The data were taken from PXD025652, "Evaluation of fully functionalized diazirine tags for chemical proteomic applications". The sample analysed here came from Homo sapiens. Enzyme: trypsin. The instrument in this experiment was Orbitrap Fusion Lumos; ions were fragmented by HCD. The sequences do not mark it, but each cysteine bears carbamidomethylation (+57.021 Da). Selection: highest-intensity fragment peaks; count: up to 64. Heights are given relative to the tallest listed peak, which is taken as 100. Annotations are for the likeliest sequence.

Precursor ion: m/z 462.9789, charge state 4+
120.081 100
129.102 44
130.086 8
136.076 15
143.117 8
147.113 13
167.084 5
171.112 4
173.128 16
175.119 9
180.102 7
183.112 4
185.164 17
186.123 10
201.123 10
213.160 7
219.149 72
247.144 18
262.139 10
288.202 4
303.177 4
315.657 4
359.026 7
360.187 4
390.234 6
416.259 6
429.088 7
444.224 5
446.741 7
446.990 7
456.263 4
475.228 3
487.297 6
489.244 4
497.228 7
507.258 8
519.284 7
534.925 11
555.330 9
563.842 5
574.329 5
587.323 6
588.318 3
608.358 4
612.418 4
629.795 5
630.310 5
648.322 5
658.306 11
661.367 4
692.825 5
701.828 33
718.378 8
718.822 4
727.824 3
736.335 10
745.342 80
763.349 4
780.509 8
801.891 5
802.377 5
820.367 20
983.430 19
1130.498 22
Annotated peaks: y1 +K 147.113, y2 +D 262.139, y3 +K 390.234, y5 +EE 648.322, y6 +D 763.349, y7 +G 820.367, y8 +Y 983.430, y9 +F 1130.498, y10^2 +K 629.795, y11^2 +G 658.306, y12^2 +S 701.828, y13^2 +S 745.342, y13^3 497.228, y14^2 +L 801.891, y14^3 534.925, b2 +FV 247.144, y1-18 129.102, y1-17 130.086, y5-18 630.310, y5-18^2 315.657, y12-18^2 692.825, y13-18^2 736.335, a2 219.149, internal LS-28 173.128, internal LS-18 183.112, internal VL-28 185.164, internal GK 186.123, internal LS 201.123, internal VL 213.160, internal SSGK 360.187, Imm-F 120.081, Imm-Y 136.076
Best match: FVLSSGKFYGDEEKDK
Probability: 0.99
PTMs: none
Molecular formula: C84H125N19O28
Bond coverage: 13 of 15
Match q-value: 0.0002
Protein's organism: Homo sapiens
Precursor neutral mass: 1847.886 Da
Order taken from the database: F1-V2
Another precursor seems to contribute: KPMVVLGSSALQR (3+), giving y1 175.119, y2 303.177, y3 416.259, b4 456.263, y4 487.297, b5 555.330, y5 574.329, y7 718.378